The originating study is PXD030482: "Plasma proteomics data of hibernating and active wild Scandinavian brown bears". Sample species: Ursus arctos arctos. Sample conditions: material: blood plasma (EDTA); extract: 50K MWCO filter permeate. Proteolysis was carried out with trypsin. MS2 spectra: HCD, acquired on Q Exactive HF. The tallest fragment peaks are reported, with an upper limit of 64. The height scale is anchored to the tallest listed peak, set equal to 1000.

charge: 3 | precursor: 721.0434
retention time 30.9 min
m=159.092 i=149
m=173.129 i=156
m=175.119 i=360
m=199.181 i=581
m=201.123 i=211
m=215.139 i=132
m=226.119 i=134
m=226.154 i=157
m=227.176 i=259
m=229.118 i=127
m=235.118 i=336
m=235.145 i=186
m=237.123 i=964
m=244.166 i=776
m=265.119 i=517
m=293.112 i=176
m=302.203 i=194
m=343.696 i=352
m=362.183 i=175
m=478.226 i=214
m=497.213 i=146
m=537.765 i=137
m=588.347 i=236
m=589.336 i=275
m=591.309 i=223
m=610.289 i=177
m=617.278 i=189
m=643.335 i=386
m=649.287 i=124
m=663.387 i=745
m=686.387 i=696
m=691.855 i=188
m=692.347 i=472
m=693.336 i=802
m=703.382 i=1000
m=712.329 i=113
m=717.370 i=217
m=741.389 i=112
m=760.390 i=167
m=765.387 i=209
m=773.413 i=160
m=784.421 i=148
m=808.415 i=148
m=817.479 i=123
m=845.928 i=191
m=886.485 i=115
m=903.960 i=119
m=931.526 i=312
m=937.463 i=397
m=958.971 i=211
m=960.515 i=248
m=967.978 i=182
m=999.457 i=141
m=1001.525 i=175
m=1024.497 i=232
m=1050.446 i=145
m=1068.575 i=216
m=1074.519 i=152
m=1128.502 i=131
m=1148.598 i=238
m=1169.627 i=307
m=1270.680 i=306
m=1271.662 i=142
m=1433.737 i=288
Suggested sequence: ILEDGSIYTTHNLILSSER [99%]
Modifications: none
Elemental formula: C94H153N25O33
Explained intensity: 28%
Order not fixed by the main ion series: E3-I7, S16-E18
Ion assignments: 175.119 (y1), 478.226 (y4), 591.309 (y5), 817.479 (y7), 931.526 (y8), 1068.575 (y9), 1169.627 (y10), 1270.680 (y11), 1433.737 (y12), 717.370 (y12^2), 967.978 (y17^2), 227.176 (b2), 686.387 (y6-18), 343.696 (y6-18^2), 958.971 (y17-18^2), 199.181 (a2)